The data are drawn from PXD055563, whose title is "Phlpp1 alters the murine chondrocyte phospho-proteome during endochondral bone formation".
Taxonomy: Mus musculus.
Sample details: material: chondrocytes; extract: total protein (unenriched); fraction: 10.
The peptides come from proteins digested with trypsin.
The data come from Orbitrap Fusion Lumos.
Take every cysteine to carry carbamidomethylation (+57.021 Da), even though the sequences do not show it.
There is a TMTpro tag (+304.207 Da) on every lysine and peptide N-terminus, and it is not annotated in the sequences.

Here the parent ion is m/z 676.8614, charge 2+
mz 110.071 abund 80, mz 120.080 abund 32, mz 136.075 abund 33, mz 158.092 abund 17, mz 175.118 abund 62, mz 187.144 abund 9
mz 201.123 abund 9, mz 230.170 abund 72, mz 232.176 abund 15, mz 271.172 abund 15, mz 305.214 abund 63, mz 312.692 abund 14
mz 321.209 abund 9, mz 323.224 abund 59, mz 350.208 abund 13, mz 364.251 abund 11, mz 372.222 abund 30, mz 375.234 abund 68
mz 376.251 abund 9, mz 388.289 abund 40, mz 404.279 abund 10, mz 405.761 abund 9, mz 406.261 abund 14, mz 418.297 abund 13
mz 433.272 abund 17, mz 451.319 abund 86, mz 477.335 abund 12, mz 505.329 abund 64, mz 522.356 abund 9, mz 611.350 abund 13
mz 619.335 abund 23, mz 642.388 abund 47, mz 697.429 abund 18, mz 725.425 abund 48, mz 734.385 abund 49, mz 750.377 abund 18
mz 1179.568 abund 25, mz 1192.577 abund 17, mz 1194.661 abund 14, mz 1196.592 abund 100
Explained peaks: 175.12: y1 +R | 375.23: y3 +SL | 734.39: y6 +MLD | 433.27: b1 +Q | 619.34: b3 +AD | 750.38: b4 +M | 158.09: y1-NH3 | 305.21: tag ion
ID: QADMLDSLR (confidence 98%)
PTMs: only the fixed ones
Theoretical neutral mass: 1351.7090 Da
Precursor error: -0.6 ppm
Matched intensity: 25%
Protein match: Transformation/transcription domain-associated protein (Trrap, Q80YV3)
Position in protein: 521-529
Order not shown by the fragments: A2-D3, L5-D6, S7-L8